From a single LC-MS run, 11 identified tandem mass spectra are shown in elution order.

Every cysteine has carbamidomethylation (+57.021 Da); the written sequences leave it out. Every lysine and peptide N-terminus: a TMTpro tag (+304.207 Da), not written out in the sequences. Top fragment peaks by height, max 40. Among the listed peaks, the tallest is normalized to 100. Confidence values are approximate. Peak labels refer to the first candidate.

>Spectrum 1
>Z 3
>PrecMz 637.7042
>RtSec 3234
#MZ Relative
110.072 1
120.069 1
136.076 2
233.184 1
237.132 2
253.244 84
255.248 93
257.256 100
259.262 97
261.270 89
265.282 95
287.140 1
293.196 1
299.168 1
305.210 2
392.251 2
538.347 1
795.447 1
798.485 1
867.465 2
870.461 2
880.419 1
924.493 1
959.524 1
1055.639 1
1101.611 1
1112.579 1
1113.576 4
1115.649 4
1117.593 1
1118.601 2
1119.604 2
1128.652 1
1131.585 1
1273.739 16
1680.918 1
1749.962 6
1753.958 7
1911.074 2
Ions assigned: 538.347 [y2], 795.447 [y4], 924.493 [y5], 392.251 [b1], 136.076 [imm. Y]
Candidate sequences:
* SYKEQESK	good
Modified residues: only the fixed ones | Calculated monoisotopic mass: 1910.0931 Da | Mass error: -1.2 ppm | Matched intensity: 1% | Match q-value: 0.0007

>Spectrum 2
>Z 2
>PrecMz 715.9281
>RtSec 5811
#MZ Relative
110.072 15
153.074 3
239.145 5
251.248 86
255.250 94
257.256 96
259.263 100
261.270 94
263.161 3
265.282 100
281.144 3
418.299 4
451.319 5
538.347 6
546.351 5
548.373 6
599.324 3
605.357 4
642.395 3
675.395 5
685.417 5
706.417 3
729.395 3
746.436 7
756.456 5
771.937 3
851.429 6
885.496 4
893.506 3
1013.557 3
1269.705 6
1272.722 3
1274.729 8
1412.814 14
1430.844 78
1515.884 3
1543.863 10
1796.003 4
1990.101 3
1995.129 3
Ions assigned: 451.319 [y1], 538.347 [y2], 685.417 [y3], 756.456 [y4], 885.496 [y5], 1013.557 [y6], 418.299 [b1], 546.351 [b2], 675.395 [b3], 746.436 [b4], 893.506 [b5], 1430.844 [prec]
Candidate sequences:
* LQEAFSK	good
Modified residues: only the fixed ones | Calculated monoisotopic mass: 1429.8426 Da | Mass error: -0.7 ppm | Matched intensity: 16% | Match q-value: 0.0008

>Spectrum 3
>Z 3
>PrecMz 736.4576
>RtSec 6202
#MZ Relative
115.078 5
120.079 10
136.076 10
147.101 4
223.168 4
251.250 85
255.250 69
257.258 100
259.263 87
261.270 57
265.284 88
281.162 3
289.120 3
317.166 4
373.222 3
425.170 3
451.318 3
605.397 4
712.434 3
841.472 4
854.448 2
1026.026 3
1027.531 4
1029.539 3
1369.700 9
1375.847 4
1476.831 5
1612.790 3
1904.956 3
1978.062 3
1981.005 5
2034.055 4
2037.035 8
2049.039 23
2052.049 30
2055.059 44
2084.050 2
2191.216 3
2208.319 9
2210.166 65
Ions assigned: 451.318 [y1], 605.397 [y3], 1375.847 [b7]
Candidate sequences:
* IKAPELDVQGPK	good
Modified residues: only the fixed ones | Calculated monoisotopic mass: 2206.3507 Da | Mass error: +0.1 ppm | Matched intensity: 1% | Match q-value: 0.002

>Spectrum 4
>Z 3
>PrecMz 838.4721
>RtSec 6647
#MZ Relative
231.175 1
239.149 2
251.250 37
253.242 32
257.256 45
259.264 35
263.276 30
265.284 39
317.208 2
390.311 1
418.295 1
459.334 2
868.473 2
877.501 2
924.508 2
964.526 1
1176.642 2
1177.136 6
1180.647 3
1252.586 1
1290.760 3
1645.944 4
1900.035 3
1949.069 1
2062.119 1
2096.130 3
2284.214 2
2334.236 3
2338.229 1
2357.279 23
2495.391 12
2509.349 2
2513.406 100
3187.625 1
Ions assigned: 1645.944 [y8], 924.508 [y10²⁺], 1949.069 [y11], 2096.130 [y12], 418.295 [b1], 868.473 [b5], 1900.035 [b11], 877.501 [b10-NH3²⁺], 390.311 [a1], 2513.406 [prec]
Candidate sequences:
* LFTSDLQDKNEYK	good
Modified residues: only the fixed ones | Calculated monoisotopic mass: 2512.3995 Da | Mass error: -2.0 ppm | Matched intensity: 29% | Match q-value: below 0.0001

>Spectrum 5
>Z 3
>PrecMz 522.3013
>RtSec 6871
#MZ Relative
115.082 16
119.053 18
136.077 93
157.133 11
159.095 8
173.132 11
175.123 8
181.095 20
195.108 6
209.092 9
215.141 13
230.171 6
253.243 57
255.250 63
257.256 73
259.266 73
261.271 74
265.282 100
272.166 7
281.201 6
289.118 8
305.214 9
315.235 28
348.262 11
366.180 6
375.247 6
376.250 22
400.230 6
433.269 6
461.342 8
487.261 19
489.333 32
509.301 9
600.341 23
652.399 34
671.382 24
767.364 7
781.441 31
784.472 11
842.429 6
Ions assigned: 400.230 [y3], 487.261 [y4], 600.341 [y5], 671.382 [y6], 784.472 [y7], 376.250 [b1], 489.333 [b2], 652.399 [b3], 781.441 [b4], 461.342 [a2], 136.077 [imm. Y], 305.214 [cleaved tag]
Candidate sequences:
* AIYELAISQPR	good
Modified residues: only the fixed ones | Calculated monoisotopic mass: 1563.8945 Da | Mass error: -8.0 ppm | Matched intensity: 32% | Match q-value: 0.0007

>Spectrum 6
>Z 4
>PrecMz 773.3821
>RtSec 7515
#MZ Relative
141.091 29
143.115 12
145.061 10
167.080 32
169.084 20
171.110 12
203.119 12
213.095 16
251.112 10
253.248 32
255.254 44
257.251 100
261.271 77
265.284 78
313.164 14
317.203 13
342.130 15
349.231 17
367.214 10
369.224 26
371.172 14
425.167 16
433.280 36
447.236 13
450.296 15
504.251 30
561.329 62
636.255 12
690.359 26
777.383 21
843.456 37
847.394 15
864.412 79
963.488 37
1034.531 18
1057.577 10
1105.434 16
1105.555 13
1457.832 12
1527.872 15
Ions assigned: 447.236 [y4], 504.251 [y5], 690.359 [y7], 777.383 [y8], 864.412 [y9], 963.488 [y10], 1034.531 [y11], 1105.555 [y12], 433.280 [b1], 561.329 [b2], 843.456 [b5], 847.394 [y9-NH3], 342.130 [internal PDE]
Candidate sequences:
* QQPANPNPDETVASTMAAVSSSVGSGQR	good
Modified residues: only the fixed ones | Calculated monoisotopic mass: 3089.5008 Da | Mass error: -0.5 ppm | Matched intensity: 37% | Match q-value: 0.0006

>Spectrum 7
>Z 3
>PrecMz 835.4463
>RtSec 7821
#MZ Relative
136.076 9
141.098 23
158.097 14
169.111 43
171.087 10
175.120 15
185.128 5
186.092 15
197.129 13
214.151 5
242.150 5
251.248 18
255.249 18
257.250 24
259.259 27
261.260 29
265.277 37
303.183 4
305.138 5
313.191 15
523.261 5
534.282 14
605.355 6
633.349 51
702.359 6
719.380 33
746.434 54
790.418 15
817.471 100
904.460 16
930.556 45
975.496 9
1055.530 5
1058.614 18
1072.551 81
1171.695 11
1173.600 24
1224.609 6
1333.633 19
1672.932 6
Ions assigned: 175.120 [y1], 523.261 [y4], 719.380 [y6], 790.418 [y7], 904.460 [y8], 975.496 [y9], 1072.551 [y10], 1173.600 [y11], 1333.633 [y12], 534.282 [b2], 633.349 [b3], 746.434 [b4], 817.471 [b5], 930.556 [b6], 1058.614 [b7], 1171.695 [b8], 702.359 [y6-NH3], 1055.530 [y10-NH3], 605.355 [a3], 185.128 [internal LA], 197.129 [internal PV], 242.150 [internal LQ], 136.076 [imm. Y]
Candidate sequences:
* DNVLALQLCTPANAPVGQYR	firm
Modified residues: only the fixed ones | Calculated monoisotopic mass: 2503.3178 Da | Mass error: -0.3 ppm | Matched intensity: 65% | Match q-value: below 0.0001

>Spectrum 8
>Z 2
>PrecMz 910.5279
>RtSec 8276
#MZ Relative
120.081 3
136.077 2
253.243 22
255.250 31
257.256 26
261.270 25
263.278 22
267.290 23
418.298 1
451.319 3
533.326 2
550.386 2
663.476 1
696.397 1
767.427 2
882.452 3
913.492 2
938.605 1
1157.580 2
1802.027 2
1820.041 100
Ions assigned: 451.319 [y1], 550.386 [y2], 663.476 [y3], 938.605 [y5], 418.298 [b1], 533.326 [b2], 696.397 [b3], 767.427 [b4], 882.452 [b5], 1157.580 [b7], 1820.041 [prec], 120.081 [imm. F], 136.077 [imm. Y]
Candidate sequences:
* LDYADFQIVK	good
Modified residues: only the fixed ones | Calculated monoisotopic mass: 1819.0377 Da | Mass error: +2.0 ppm | Matched intensity: 44% | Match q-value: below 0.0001

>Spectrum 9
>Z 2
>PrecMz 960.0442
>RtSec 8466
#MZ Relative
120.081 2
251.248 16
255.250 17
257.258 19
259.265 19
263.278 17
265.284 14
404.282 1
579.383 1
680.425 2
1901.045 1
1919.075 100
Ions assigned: 579.383 [y2], 680.425 [y3], 404.282 [b1], 1919.075 [prec], 120.081 [imm. F]
Candidate sequences:
* VMLESFIDTQK	good
Modified residues: only the fixed ones | Calculated monoisotopic mass: 1918.0731 Da | Mass error: +0.4 ppm | Matched intensity: 51% | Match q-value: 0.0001

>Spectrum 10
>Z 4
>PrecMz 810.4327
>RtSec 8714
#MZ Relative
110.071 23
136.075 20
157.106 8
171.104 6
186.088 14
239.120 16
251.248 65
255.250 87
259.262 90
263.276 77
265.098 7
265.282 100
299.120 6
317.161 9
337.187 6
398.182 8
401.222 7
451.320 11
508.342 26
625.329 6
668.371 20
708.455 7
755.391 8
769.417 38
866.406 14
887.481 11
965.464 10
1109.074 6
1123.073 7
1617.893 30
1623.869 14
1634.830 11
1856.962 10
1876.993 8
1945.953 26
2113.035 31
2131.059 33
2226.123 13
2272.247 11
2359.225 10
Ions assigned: 451.320 [y1], 508.342 [y2], 668.371 [y3], 769.417 [y4], 866.406 [b5], 965.464 [b6], 2131.059 [b17], 2113.035 [b17-H2O], 2226.123 [b18-H2O], 110.071 [imm. H]
Candidate sequences:
* CSNEAVLVATFHPTDPSLLITCGK	good
Modified residues: only the fixed ones | Calculated monoisotopic mass: 3237.7023 Da | Mass error: -0.2 ppm | Matched intensity: 24% | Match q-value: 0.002

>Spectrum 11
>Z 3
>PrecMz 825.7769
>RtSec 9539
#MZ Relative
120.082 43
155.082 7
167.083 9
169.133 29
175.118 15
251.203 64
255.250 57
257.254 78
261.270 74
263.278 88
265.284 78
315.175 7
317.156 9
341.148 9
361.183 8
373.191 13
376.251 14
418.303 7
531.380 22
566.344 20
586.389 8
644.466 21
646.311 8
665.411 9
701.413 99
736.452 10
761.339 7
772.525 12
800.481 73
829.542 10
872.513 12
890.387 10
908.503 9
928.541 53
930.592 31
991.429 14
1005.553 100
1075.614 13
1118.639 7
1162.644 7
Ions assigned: 175.118 [y1], 361.183 [y3], 646.311 [y6], 761.339 [y7], 890.387 [y8], 991.429 [y9], 418.303 [b1], 531.380 [b2], 644.466 [b3], 772.525 [b4], 829.542 [b5], 930.592 [b6]
Candidate sequences:
* ILLQGTPVVQMTEDAVDGER	good
Modified residues: only the fixed ones | Calculated monoisotopic mass: 2474.3011 Da | Mass error: +3.1 ppm | Matched intensity: 14% | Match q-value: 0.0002

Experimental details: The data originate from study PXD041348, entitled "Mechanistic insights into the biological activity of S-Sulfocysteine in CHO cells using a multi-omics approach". Biological source: Cricetulus griseus. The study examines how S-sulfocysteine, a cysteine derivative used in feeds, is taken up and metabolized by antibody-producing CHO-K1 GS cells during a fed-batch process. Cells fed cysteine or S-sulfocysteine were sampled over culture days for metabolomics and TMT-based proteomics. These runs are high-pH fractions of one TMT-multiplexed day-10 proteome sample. Conditions of this sample: run type: fraction series; strain: CHO-K1 GS; material: cells; extract: tryptic peptides, high pH reversed-phase fraction; fraction: fraction 3. Proteins were subjected to digestion with trypsin. The measurements were made on timsTOF Pro.